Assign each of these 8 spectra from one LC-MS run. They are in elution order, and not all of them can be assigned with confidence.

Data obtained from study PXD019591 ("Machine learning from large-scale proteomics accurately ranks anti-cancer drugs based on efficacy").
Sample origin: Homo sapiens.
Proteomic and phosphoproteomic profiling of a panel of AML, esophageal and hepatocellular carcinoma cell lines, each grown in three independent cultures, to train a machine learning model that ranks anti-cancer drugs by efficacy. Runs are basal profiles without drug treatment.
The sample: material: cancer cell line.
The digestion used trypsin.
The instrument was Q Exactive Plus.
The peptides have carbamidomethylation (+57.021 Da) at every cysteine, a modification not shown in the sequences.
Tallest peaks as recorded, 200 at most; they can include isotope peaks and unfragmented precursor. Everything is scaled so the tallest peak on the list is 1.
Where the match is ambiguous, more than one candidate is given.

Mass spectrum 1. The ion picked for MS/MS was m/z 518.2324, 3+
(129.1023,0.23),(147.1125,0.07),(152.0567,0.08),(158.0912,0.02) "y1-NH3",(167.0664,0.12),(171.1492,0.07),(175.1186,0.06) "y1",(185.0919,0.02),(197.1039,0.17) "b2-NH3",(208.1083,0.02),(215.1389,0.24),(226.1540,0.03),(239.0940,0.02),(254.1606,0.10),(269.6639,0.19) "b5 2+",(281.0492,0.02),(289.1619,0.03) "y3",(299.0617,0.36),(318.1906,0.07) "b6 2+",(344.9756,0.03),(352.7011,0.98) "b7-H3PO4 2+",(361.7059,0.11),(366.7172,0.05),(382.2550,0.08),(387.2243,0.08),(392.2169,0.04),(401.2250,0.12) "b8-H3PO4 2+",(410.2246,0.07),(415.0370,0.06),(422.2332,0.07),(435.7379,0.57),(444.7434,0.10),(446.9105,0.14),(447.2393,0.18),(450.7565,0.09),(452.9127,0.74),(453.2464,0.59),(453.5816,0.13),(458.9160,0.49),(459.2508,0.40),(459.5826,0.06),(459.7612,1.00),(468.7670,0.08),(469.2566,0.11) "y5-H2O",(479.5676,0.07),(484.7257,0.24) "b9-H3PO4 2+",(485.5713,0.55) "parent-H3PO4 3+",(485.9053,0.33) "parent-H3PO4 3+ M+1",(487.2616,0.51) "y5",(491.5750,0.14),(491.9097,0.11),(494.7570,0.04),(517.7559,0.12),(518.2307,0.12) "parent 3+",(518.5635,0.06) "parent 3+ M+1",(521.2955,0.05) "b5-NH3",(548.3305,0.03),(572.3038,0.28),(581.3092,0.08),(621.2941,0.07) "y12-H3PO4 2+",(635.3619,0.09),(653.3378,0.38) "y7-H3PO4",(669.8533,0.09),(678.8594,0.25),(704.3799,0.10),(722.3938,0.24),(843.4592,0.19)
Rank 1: GRPARPS(ph)PS(ph)PTGGR
Confidence: 99%
Also possible: nothing close
Calculated mass: 1551.6709 Da
Intensity explained: 33%
Bonds covered: 5 of 13
Taxon: Homo sapiens

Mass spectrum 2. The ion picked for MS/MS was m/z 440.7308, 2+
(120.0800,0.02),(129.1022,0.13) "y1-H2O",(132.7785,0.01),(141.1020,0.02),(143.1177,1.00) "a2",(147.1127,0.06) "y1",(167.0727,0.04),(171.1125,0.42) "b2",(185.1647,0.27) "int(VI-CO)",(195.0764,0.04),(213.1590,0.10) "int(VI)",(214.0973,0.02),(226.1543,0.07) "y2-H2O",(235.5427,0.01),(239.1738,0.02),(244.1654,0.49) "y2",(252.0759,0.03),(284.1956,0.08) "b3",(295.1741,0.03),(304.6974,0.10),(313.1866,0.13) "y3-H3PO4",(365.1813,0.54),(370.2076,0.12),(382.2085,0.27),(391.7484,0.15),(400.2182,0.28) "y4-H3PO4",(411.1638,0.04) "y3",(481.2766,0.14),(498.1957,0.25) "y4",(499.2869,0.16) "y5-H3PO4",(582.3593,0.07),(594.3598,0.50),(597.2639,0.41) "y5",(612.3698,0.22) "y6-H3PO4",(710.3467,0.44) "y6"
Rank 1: AVIVSS(ph)PK
Confidence: 99%
Also possible: nothing close
Calculated mass: 879.4467 Da
Intensity explained: 68%
Bonds covered: 6 of 7
Taxon: Homo sapiens

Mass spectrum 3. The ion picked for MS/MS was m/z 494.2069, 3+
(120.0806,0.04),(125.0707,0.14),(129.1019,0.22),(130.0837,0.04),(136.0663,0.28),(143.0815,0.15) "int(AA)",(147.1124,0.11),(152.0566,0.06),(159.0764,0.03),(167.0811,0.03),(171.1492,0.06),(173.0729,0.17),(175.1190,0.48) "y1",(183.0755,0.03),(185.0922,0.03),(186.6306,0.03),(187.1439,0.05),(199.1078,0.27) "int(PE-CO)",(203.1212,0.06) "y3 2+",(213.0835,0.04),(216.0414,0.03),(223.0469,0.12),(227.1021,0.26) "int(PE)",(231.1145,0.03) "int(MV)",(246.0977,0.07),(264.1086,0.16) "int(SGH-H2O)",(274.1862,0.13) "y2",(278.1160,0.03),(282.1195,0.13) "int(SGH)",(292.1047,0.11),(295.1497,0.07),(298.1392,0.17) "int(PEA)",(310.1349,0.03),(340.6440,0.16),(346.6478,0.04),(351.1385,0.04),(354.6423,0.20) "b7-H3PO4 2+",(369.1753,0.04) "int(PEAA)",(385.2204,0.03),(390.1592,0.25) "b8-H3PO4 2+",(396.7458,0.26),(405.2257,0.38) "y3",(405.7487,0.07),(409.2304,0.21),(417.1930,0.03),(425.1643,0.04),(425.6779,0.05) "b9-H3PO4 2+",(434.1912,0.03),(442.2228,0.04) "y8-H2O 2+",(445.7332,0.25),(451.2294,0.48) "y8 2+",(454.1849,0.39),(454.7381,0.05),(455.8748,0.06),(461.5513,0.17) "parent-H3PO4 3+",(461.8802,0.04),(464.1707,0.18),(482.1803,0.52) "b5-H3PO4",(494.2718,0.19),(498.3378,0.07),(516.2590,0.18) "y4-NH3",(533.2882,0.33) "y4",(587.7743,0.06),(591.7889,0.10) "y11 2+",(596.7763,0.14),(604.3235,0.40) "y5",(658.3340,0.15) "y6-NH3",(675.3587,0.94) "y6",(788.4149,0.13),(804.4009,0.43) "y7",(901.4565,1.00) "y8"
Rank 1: S(ph)MSGHPEAAQMVR
Confidence: 95%
Also possible: nothing close
Calculated mass: 1479.6000 Da
Intensity explained: 64%
Bonds covered: 9 of 12
Taxon: Homo sapiens

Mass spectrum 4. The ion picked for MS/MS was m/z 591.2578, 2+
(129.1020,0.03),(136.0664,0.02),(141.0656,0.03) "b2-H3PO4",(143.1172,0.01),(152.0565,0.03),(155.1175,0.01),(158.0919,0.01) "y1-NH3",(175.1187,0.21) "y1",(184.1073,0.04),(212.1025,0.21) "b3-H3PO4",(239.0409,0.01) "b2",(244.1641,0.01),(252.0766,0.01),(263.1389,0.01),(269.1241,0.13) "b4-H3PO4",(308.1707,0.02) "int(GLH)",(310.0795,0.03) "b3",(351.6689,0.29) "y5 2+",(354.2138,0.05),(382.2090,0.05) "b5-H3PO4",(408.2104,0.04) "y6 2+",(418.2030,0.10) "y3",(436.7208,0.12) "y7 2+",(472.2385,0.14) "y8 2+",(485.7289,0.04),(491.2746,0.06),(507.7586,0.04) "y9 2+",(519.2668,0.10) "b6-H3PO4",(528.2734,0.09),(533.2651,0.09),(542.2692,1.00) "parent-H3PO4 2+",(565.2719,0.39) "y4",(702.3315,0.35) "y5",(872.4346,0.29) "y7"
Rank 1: S(ph)AAGLHFQDR
Confidence: 99%
Also possible: nothing close
Calculated mass: 1180.5026 Da
Intensity explained: 88%
Bonds covered: 8 of 9
Taxon: Homo sapiens

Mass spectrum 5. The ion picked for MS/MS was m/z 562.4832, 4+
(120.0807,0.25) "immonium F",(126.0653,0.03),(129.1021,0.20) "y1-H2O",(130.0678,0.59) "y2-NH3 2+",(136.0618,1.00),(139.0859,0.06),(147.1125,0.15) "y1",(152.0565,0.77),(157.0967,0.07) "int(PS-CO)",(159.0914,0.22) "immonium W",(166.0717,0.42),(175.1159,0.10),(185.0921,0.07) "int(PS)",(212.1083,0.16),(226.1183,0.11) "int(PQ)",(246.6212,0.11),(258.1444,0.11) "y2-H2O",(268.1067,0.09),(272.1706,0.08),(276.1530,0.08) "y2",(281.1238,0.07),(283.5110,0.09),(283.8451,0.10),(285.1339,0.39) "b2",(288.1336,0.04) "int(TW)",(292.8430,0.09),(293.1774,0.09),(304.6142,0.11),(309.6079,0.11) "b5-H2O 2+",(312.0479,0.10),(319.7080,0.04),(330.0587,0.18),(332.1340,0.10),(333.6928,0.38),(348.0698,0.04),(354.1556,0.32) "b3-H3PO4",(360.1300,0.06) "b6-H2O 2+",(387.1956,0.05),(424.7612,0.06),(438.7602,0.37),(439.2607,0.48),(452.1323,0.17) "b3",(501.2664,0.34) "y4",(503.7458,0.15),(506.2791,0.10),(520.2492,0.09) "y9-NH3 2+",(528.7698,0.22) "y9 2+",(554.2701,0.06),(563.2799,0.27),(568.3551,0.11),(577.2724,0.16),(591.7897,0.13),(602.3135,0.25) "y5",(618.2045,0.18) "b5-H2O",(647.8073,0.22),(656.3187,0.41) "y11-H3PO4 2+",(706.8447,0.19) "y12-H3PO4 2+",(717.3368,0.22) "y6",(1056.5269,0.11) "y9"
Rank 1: FHS(ph)PSTTWS(ph)PNKDTPQEK
Confidence: 95%
Also possible: nothing close
Calculated mass: 2245.9082 Da
Intensity explained: 44%
Bonds covered: 8 of 17
Taxon: Homo sapiens

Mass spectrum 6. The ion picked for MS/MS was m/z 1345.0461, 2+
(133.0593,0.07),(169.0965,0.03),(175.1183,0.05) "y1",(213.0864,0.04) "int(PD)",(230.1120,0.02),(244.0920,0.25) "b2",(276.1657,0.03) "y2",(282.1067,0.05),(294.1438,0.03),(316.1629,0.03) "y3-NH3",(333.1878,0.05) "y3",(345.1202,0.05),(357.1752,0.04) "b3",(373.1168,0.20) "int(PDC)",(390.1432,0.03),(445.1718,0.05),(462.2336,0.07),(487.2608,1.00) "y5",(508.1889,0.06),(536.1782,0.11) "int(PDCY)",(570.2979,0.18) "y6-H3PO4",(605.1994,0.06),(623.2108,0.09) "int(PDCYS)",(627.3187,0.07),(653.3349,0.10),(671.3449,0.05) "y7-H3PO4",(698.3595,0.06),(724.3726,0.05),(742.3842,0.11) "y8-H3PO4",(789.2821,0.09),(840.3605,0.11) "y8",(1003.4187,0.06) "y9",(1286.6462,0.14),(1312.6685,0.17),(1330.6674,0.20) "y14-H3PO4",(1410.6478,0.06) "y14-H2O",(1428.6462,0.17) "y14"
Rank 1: DQLPDCYSTT(ph)PGGTLYATT(ph)PGGTR
Confidence: 35%
Also possible: DQLPDCYS(ph)TTPGGTLYATT(ph)PGGTR - 30%; DQLPDCY(ph)STTPGGTLYATT(ph)PGGTR - 20%; DQLPDCYST(ph)TPGGTLYATT(ph)PGGTR - 5%
Localization is not certain.
Taxon: Homo sapiens

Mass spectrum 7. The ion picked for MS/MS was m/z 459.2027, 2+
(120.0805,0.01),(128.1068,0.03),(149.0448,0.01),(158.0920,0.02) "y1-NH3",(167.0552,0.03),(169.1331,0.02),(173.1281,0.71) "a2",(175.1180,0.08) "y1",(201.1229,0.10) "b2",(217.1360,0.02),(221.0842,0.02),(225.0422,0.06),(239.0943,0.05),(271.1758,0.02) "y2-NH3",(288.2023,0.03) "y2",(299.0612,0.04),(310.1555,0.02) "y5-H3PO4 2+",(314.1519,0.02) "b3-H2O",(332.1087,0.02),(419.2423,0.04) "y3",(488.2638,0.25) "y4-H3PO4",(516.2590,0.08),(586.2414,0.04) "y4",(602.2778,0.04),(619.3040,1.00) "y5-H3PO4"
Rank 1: SLMS(ph)MIR
Confidence: 99%
Also possible: nothing close
Calculated mass: 916.3912 Da
Intensity explained: 84%
Bonds covered: 5 of 6
Taxon: Homo sapiens

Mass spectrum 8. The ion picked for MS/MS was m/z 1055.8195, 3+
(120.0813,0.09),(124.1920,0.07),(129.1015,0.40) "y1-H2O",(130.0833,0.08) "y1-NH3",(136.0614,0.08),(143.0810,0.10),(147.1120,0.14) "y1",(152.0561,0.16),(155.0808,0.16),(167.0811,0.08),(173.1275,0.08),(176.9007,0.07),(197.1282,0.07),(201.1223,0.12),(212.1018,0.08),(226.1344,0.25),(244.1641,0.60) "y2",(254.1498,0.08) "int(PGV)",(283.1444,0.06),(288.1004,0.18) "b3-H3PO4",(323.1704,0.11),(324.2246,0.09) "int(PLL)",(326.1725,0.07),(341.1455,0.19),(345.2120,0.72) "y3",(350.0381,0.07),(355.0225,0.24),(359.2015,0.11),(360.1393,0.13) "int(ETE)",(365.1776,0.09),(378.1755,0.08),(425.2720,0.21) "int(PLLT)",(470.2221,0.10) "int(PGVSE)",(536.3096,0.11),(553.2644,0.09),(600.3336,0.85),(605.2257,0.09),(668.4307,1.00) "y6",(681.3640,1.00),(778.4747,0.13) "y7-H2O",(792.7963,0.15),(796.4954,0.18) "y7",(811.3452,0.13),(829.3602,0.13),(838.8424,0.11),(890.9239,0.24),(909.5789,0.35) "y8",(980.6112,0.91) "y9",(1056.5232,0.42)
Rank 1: S(ph)MSYSS(ph)QKAQPGVSETEEVALQPLLTPK
Confidence: 10%
Also possible: SMS(ph)YSS(ph)QKAQPGVSETEEVALQPLLTPK - 10%; S(ph)MSYS(ph)SQKAQPGVSETEEVALQPLLTPK - 10%; S(ph)MSYSSQKAQPGVS(ph)ETEEVALQPLLTPK - 5%
Localization is not certain.